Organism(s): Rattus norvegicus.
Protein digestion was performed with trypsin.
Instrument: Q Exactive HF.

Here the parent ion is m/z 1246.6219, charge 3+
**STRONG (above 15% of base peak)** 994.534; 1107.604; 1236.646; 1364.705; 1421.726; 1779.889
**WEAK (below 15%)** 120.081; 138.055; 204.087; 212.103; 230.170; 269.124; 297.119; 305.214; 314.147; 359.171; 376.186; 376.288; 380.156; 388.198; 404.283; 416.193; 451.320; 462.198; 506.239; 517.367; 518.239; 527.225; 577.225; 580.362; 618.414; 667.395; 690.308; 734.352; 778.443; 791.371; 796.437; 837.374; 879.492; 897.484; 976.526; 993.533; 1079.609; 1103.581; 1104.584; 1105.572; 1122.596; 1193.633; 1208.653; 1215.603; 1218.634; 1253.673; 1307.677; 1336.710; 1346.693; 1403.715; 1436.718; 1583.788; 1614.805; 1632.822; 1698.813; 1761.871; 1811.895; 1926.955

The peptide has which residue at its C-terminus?
K, that is, lysine.

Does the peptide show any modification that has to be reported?
Yes, it has a TMTpro tag on the N-terminus, carbamidomethylation on C4 and a TMTpro tag on K27.

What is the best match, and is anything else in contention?
[TMTpro]-VLTC[Carbamidomethyl]TDLEQGPNFFLDFENAQPTESEK[TMTpro] [0.99]

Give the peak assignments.
imm(F) 120.081; internal PN 212.103; internal GPN 269.124; intact tag 305.214; internal NAQ 314.147; internal PNF 359.171; internal FLD 376.186; a1 376.288; b1 404.283; internal GPNF 416.193; y1 451.320; internal FENA 462.198; internal PNFF 506.239; b2 517.367; y2 580.362; b3 618.414; y3 667.395; internal PNFFLD 734.352; b4 778.443; y4 796.437; b5 879.492; y5 897.484; a7 1079.609; y7-H2O 1104.584; y7-NH3 1105.572; b7 1107.604; y7 1122.596; y8 1193.633; a8 1208.653; b8-H2O 1218.634; b8 1236.646; y9 1307.677; a9 1336.710; b9-H2O 1346.693; b9 1364.705; b10-H2O 1403.715; b10 1421.726; y10 1436.718; y11 1583.788; b12-H2O 1614.805; b12 1632.822; y12 1698.813; b13-H2O 1761.871; b13 1779.889; y13 1811.895; b14 1926.955

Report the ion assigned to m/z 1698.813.
The peak at m/z 1698.813 is y12: the last 12 residues (DFENAQPTESEK), charge 1+.

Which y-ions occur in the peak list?
y1, y2, y3, y4, y5, y7, y8, y9, y10, y11, y12 and y13.

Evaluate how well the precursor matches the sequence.
m/z calculated: 1246.6215. Resulting error: +0.3 ppm.

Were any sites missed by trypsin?
No missed cleavages.